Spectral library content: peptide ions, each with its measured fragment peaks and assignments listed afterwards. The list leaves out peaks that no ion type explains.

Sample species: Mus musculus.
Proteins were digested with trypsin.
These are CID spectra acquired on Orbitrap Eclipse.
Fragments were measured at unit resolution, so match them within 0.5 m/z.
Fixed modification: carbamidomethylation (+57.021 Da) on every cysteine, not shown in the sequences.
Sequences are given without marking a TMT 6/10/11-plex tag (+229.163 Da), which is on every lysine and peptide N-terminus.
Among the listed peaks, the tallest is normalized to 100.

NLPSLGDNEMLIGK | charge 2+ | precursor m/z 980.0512
344.26: 14% (b1)
376.43: 10% (y1)
429.23: 7% (a2)
433.32: 14% (y2)
457.14: 19% (b2)
546.28: 5% (y3)
659.37: 5% (y4)
754.53: 5% (b5)
790.55: 5% (y5)
902.48: 6% (y6-17)
926.58: 100% (b7)
971.31: 9% (precursor-18(2+))
1022.50: 7% (b8-18)
1033.53: 24% (y7)
1205.50: 16% (y9)
1318.92: 10% (y10)
1502.85: 50% (y12)
1526.81: 12% (b12)
Estimated confidence: 0.99

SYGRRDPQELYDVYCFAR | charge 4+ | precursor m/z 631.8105
393.20: 6% (y3)
425.45: 5% (b5(2+))
477.99: 10% (b10(3+))
482.73: 54% (b6(2+))
532.39: 19% (b11(3+))
553.17: 19% (y4)
570.71: 100% (b12(3+))
603.60: 29% (y9(2+) or b13(3+))
658.14: 8% (b14(3+))
693.36: 11% (b4)
716.27: 32% (y5)
717.31: 7% (y5 13C)
780.98: 61% (y12(2+))
798.01: 4% (b11(2+))
815.27: 18% (y6)
816.36: 4% (y6 13C)
855.56: 14% (b12(2+))
905.02: 11% (b13(2+))
930.46: 15% (y7)
1093.51: 11% (y8)
1206.59: 6% (y9)
1335.43: 4% (y10)
Estimated confidence: 0.99